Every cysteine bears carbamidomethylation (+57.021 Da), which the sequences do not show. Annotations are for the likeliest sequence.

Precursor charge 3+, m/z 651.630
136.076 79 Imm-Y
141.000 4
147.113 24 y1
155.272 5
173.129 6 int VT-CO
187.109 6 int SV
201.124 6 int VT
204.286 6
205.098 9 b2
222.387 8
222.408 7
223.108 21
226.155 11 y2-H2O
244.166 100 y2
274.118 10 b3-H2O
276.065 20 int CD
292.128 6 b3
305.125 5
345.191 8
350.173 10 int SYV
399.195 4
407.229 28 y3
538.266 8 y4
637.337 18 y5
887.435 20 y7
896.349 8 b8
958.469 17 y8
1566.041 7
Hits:
1. FGSVTECDVASYVMYPK [near certain, 99%]
Modified residues: only the fixed ones | Chemical formula: C87H129N19O28S2 | Theoretical neutral mass: 1951.8696 Da | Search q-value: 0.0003 | Protein match: Pyruvate carboxylase (SMACR_05967, A0A8S8ZUM7) | Precursor neutral mass: 1951.868 Da

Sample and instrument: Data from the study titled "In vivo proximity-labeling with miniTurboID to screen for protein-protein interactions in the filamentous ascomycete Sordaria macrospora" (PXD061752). Sample from Sordaria macrospora. Conditions of this sample: material: mycelium, biotin affinity-enriched proteins; medium: Biomalt maize medium. Digested with trypsin. Mass spectrometer used: Q Exactive HF. Multiply charged fragments may be listed at their singly charged m/z, since the data were charge-deconvoluted.